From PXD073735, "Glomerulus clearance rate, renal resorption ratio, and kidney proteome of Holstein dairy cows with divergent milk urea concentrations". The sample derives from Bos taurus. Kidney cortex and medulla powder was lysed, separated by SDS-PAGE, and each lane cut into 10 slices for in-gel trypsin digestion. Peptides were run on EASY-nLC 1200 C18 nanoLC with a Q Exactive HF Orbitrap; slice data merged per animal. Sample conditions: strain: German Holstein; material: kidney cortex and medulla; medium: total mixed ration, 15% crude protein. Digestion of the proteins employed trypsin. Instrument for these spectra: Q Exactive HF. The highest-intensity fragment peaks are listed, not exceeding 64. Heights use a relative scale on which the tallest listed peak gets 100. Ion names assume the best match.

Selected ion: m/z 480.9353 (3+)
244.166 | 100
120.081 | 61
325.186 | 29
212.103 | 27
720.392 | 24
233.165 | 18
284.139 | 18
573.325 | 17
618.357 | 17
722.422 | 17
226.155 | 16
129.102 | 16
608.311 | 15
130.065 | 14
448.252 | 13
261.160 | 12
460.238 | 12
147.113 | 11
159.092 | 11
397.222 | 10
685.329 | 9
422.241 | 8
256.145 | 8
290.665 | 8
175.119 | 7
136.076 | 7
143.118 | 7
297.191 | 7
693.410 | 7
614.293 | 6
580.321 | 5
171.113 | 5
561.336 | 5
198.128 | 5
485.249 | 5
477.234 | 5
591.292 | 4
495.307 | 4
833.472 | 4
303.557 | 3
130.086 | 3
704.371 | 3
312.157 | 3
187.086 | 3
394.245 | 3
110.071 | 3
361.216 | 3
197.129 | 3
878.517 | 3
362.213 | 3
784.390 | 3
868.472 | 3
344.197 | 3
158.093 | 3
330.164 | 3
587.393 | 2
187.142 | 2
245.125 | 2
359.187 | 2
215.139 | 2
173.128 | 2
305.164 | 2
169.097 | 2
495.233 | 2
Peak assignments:
147.113  y1
244.166  y2
359.187  y3
460.238  y4
573.325  y5
720.392  y6
833.472  y7
212.103  b2
325.186  b3
422.241  b4
608.311  b5
868.472  b7
129.102  y1-H2O
130.086  y1-NH3
226.155  y2-H2O
591.292  b5-NH3
704.371  b6-NH3
297.191  a3
394.245  a4
580.321  a5
187.142  LT-CO internal
197.129  LT-H2O internal
215.139  LT internal
233.165  LF-CO internal
256.145  PW-CO internal
261.160  LF internal
284.139  PW internal
312.157  LTD-H2O internal
330.164  LTD internal
397.222  IPW internal
477.234  FLTD internal
120.081  immonium F
159.092  immonium W
Proposed sequence: PNIPWLFLTDPK
Probability: 99%
Not ruled out: none close
Modified residues: none
Elemental formula: C71H105N15O17
Theoretical neutral mass: 1439.7813 Da
Mass error: +1.9 ppm
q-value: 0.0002
From protein: Flavin-containing monooxygenase 3 (FMO3, Q8HYJ9)
Stretches of unproven order: P1-N2